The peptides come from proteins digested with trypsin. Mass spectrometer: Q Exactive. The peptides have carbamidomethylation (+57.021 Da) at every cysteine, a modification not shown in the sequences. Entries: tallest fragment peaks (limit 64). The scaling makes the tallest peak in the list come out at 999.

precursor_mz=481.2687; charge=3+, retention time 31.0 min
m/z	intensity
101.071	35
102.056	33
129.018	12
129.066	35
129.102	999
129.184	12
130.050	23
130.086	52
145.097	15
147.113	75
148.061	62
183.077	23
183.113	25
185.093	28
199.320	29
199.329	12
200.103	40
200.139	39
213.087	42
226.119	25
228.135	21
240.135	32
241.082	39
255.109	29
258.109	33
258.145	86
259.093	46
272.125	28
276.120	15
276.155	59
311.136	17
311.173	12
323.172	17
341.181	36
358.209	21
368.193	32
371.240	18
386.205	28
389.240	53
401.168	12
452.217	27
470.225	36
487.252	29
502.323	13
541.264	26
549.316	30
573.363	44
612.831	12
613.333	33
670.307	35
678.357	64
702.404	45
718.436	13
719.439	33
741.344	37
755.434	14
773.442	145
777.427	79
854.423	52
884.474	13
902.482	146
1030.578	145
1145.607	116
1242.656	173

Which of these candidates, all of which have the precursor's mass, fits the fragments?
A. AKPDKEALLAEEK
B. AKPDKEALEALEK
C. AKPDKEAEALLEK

Selected: C, AKPDKEAEALLEK.

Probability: 99%
Fragment annotation:
imm. E 102.056
y1-18 129.102
y1-17 130.086
y1 147.113
b2-17 183.113
b2 200.139
y2-18 258.145
int(AEA) 272.125
y2 276.155
int(KPD) 341.181
y3 389.240
int(EAEA) 401.168
int(PDKE) 470.225
y4 502.323
int(PDKEA) 541.264
y5 573.363
y11-18(2+) 612.831
int(PDKEAE) 670.307
y6 702.404
y7-18 755.434
y7 773.442
y8-18 884.474
y8 902.482
y9 1030.578
y10 1145.607
y11 1242.656